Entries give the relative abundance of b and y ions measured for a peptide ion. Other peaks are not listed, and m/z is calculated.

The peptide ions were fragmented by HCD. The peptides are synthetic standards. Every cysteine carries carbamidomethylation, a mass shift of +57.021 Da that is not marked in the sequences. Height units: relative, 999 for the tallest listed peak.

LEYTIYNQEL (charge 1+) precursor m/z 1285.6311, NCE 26
(389.203;289) = y3, (503.246;305) = y4
(507.245;814) = b4, (620.329;882) = b5
(666.309;999) = y5, (779.393;270) = y6
(783.392;258) = b6, (897.435;399) = b7
(1025.494;861) = b8, (1043.504;245) = y8
(1154.536;801) = b9

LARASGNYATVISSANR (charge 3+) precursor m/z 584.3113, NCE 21
(175.119;15) = y1, (267.635;6) = y5^2
(289.162;43) = y2, (324.177;98) = y6^2
(335.685;6) = b7^2, (360.199;142) = y3
(373.711;51) = y7^2, (417.217;155) = b8^2
(424.235;83) = y8^2, (447.231;333) = y4
(452.735;229) = b9^2, (459.754;17) = y9^2
(503.259;364) = b10^2, (534.263;940) = y5
(541.285;8) = y10^2, (552.793;287) = b11^2
(609.336;211) = b12^2, (647.347;999) = y6
(652.852;129) = b13^2, (670.363;61) = b7
(696.367;12) = b14^2, (746.416;231) = y7
(833.426;102) = b8, (847.463;341) = y8
(904.464;169) = b9, (918.500;37) = y9
(1005.511;144) = b10, (1104.580;170) = b11
(1217.664;5) = b12

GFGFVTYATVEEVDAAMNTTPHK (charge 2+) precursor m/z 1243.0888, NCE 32
(205.097;209) = b2, (262.119;455) = b3
(284.172;192) = y2, (381.224;836) = y3
(409.187;377) = b4, (482.272;140) = y4
(508.255;212) = b5, (583.320;156) = y5
(609.303;195) = b6, (697.363;334) = y6
(771.367;32) = y14^2, (772.366;151) = b7
(828.403;281) = y7, (843.404;141) = b8
(899.440;278) = y8, (944.451;91) = b9
(970.477;545) = y9, (1043.520;60) = b10
(1085.504;599) = y10, (1184.573;362) = y11
(1313.615;374) = y12, (1442.658;999) = y13
(1541.726;440) = y14, (1642.774;678) = y15
(1713.811;541) = y16, (1876.875;269) = y17
(1977.922;213) = y18

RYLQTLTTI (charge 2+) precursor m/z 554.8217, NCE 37
(132.102;365) = y1, (233.150;670) = y2
(281.161;126) = b4^2, (320.172;79) = b2
(331.685;71) = b5^2, (334.197;38) = y3
(388.227;13) = b6^2, (433.256;251) = b3
(438.751;68) = b7^2, (561.314;620) = b4
(662.362;999) = b5, (775.446;542) = b6
(876.494;272) = b7, (977.541;88) = b8

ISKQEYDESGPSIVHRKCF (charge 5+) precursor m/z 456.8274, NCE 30
(166.086;296) = y1, (201.123;191) = b2
(326.117;92) = y2, (374.190;243) = y5^2
(375.195;43) = b6^2, (381.875;590) = y9^3
(400.882;47) = y10^3, (423.724;389) = y6^2
(432.709;264) = b7^2, (454.212;61) = y3
(457.277;721) = b4, (480.266;271) = y7^2
(497.230;61) = b8^2, (523.782;999) = y8^2
(586.320;60) = b5, (600.819;398) = y10^2
(610.313;140) = y4, (644.335;205) = y11^2
(708.856;37) = y12^2, (747.372;415) = y5
(749.383;88) = b6, (766.370;40) = y13^2
(767.375;21) = b14^2, (846.440;296) = y6
(864.410;95) = b7, (959.524;47) = y7
(1046.556;50) = y8

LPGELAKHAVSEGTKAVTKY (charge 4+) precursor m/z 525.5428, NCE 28
(182.081;313) = y1, (211.144;100) = b2
(268.166;8) = b3, (310.176;64) = y2
(355.216;21) = y6^2, (397.208;59) = b4
(411.224;53) = y3, (423.745;32) = b8^2
(434.250;79) = y8^2, (459.264;31) = b9^2
(464.249;222) = y13^3, (506.947;17) = y14^3
(508.798;17) = b10^2, (510.292;70) = y4
(530.626;41) = y15^3, (542.288;44) = y10^2
(552.314;14) = b11^2, (568.321;55) = y16^3
(581.329;135) = y5, (591.822;54) = y11^2
(597.332;25) = b18^3, (611.335;32) = y17^3
(616.835;18) = b12^2, (627.340;100) = y12^2
(630.342;670) = y18^3, (640.030;75) = b19^3
(645.346;14) = b13^2, (662.693;999) = y19^3
(695.870;111) = y13^2, (709.424;44) = y6
(759.917;17) = y14^2, (851.978;13) = y16^2
(867.493;18) = y8, (895.494;19) = b18^2
(945.010;13) = y18^2, (1083.568;24) = y10

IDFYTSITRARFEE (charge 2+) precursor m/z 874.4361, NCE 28
(148.060;4) = y1, (229.118;27) = b2
(376.187;48) = b3, (424.171;11) = y3
(539.250;8) = b4, (549.285;3) = b9^2
(554.791;7) = y9^2, (580.273;10) = y4
(605.315;11) = y10^2, (640.298;5) = b5
(651.310;21) = y5, (662.854;66) = b11^2
(686.846;31) = y11^2, (727.330;4) = b6
(736.388;14) = b12^2, (760.381;999) = y12^2
(800.910;151) = b13^2, (817.894;15) = y13^2
(908.458;4) = y7, (1021.543;3) = y8
(1097.563;11) = b9, (1168.600;5) = b10
(1209.622;4) = y10

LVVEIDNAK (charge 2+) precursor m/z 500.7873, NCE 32
(147.113;62) = y1, (213.160;588) = b2
(218.150;53) = y2, (312.228;37) = b3
(332.193;251) = y3, (394.711;27) = y7^2
(441.271;17) = b4, (447.220;333) = y4
(560.304;480) = y5, (689.346;394) = y6
(788.415;999) = y7, (887.483;110) = y8

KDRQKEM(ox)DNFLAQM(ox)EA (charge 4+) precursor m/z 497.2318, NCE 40
(219.098;89) = y2, (244.129;132) = b2
(328.696;29) = b5^2, (366.133;509) = y3
(387.849;58) = b9^3, (393.217;50) = b6^2
(400.230;85) = b3, (436.872;84) = b10^3
(466.735;178) = b7^2, (498.245;38) = b12^3
(524.248;300) = b8^2, (528.289;153) = b4
(581.269;760) = b9^2, (654.804;999) = b10^2
(656.384;96) = b5, (711.346;304) = b11^2
(746.864;152) = b12^2, (785.426;95) = b6

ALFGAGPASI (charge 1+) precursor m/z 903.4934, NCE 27
(132.102;4) = y1, (185.128;28) = b2
(219.134;105) = y2, (290.171;31) = y3
(332.197;22) = b3, (387.224;999) = y4
(389.218;97) = b4, (444.245;900) = y5
(460.255;132) = b5, (515.282;149) = y6
(517.277;210) = b6, (572.304;307) = y7
(614.330;64) = b7, (685.367;165) = b8
(719.372;274) = y8, (772.399;118) = b9
(832.456;12) = y9

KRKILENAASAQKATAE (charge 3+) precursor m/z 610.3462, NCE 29
(148.060;401) = y1, (219.098;197) = y2
(320.145;61) = y3, (320.237;15) = b5^2
(359.690;16) = y7^2, (384.758;144) = b6^2
(391.182;27) = y4, (403.206;29) = y8^2
(441.780;157) = b7^2, (477.298;753) = b8^2
(512.817;999) = b9^2, (519.277;117) = y5
(526.382;34) = b4, (556.333;226) = b10^2
(591.851;185) = b11^2, (639.466;46) = b5
(647.336;129) = y6, (655.881;224) = b12^2
(718.373;215) = y7, (719.928;100) = b13^2
(755.447;210) = b14^2, (768.509;86) = b6
(805.405;515) = y8, (805.970;147) = b15^2
(841.489;168) = b16^2, (876.442;241) = y9
(882.552;28) = b7, (947.479;59) = y10
(953.589;44) = b8, (1024.626;36) = b9
(1061.522;27) = y11, (1182.695;14) = b11